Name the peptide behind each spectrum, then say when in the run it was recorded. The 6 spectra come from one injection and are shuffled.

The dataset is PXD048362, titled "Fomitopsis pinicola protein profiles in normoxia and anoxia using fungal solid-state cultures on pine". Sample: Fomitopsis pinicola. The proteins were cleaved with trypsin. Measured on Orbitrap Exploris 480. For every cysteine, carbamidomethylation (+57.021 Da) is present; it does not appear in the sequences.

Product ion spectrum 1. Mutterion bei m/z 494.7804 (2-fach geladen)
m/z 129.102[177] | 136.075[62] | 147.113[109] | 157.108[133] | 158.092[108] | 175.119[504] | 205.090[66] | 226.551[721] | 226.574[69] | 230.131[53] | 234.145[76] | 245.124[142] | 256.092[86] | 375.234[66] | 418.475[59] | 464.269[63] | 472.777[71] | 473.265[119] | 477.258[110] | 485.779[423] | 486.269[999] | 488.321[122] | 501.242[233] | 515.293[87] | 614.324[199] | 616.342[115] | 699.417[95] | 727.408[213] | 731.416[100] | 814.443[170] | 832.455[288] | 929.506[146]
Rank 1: RTNELISR (prob. 99%)
Ion assignments: 157.108 is y1-H2O | 158.092 is y1-NH3 | 175.119 is y1 | 245.124 is y2-NH3 | 375.234 is y3 | 485.779 is precursor-H2O 2+ | 486.269 is precursor-NH3 2+ | 488.321 is y4 | 501.242 is b4 | 614.324 is b5 | 699.417 is a6 | 727.408 is b6 | 731.416 is y6 | 814.443 is b7 | 832.455 is y7
Elution time: 14.2 minutes

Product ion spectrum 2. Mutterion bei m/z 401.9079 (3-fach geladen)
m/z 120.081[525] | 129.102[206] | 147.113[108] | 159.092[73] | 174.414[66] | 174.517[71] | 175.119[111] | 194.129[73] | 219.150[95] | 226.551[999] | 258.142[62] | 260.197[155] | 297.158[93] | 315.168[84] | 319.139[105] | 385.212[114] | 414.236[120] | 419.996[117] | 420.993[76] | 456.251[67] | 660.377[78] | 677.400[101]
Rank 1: GKEVIGNFVLK (prob. 99%)
Ion assignments: 120.081 is Imm-F | 129.102 is y1-H2O | 147.113 is y1 | 260.197 is y2 | 297.158 is b3-H2O | 315.168 is b3 | 319.139 is internal GNF | 414.236 is b4 | 660.377 is y6-NH3 | 677.400 is y6
Elution time: 45.5 minutes

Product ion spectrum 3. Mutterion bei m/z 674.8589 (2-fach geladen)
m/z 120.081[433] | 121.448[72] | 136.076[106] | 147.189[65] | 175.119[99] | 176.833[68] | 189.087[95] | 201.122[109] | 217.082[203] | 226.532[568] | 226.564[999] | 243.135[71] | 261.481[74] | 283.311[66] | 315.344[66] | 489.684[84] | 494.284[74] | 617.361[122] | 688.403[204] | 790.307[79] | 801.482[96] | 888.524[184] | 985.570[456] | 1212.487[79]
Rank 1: TDFPSLALESLR (prob. 99%)
Ion assignments: 120.081 is Imm-F | 175.119 is y1 | 189.087 is a2 | 201.122 is internal SL | 217.082 is b2 | 243.135 is internal LE | 617.361 is y5 | 688.403 is y6 | 801.482 is y7 | 888.524 is y8 | 985.570 is y9
Elution time: 83.7 minutes

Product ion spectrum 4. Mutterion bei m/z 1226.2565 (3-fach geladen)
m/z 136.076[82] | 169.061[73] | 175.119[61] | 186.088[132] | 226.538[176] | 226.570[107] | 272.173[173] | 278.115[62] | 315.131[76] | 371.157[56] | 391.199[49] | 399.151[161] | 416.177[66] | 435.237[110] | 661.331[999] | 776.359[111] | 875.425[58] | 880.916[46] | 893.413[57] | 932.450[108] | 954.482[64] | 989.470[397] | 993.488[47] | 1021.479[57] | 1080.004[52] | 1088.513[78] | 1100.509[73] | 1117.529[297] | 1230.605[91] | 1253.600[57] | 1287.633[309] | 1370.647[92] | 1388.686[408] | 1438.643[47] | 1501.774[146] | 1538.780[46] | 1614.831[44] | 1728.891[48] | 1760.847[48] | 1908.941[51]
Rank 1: GQETPGEDPFHLQSYVYNLITGLQGGVDPEYPR (prob. 99%)
Ion assignments: 136.076 is Imm-Y | 169.061 is b2-NH3 | 175.119 is y1 | 186.088 is b2 | 272.173 is y2 | 278.115 is internal YN | 315.131 is b3 | 391.199 is internal YNL | 399.151 is b4-NH3 | 416.177 is b4 | 435.237 is y3 | 661.331 is y5 | 776.359 is y6 | 875.425 is y7 | 893.413 is b16 2+ | 932.450 is y8 | 989.470 is y9 | 1080.004 is b19-NH3 2+ | 1088.513 is b19 2+ | 1100.509 is y10-NH3 | 1117.529 is y10 | 1230.605 is y11 | 1287.633 is y12 | 1388.686 is y13 | 1501.774 is y14 | 1728.891 is y16
Elution time: 98.8 minutes

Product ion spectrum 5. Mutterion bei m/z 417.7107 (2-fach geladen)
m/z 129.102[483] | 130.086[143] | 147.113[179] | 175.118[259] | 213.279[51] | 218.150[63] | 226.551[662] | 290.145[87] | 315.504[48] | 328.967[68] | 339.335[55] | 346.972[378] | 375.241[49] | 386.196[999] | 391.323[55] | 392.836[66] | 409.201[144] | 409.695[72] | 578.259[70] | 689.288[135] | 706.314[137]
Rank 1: KQCEAAK (prob. 98%)
Ion assignments: 129.102 is y1-H2O | 130.086 is y1-NH3 | 147.113 is y1 | 218.150 is y2 | 409.201 is precursor-NH3 2+ | 578.259 is y5 | 689.288 is y6-NH3 | 706.314 is y6
Elution time: 9.5 minutes

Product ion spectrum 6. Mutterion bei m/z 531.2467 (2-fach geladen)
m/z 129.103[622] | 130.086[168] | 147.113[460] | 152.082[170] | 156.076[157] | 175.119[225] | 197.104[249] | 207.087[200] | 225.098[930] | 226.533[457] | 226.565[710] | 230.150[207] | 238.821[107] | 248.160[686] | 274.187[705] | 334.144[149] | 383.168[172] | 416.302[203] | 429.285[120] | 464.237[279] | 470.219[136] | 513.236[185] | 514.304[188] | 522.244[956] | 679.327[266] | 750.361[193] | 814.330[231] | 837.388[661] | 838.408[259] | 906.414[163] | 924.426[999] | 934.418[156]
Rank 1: HSSASQSETK (prob. 99%)
Ion assignments: 129.103 is y1-H2O | 130.086 is y1-NH3 | 147.113 is y1 | 197.104 is a2 | 207.087 is b2-H2O | 225.098 is b2 | 230.150 is y2-H2O | 248.160 is y2 | 334.144 is b7-H2O 2+ | 383.168 is b4 | 464.237 is y4 | 522.244 is precursor-H2O 2+ | 679.327 is y6 | 750.361 is y7 | 814.330 is b8 | 837.388 is y8 | 906.414 is y9-H2O | 924.426 is y9
Elution time: 9.7 minutes